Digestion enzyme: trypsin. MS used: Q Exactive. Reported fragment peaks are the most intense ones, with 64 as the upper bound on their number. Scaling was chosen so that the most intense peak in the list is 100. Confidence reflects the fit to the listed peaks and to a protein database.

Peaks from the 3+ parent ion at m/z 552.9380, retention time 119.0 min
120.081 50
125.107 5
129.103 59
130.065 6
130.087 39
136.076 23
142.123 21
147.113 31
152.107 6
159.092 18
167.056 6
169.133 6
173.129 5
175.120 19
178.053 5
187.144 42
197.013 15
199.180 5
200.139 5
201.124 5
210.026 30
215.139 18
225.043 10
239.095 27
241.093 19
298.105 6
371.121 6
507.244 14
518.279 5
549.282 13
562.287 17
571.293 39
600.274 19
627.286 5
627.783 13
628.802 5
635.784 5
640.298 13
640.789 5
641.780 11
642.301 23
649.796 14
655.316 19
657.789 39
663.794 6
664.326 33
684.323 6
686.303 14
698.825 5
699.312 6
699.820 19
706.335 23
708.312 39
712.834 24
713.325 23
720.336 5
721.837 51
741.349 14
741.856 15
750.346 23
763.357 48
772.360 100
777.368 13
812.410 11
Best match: no confident match
Observed mass: 1655.792 Da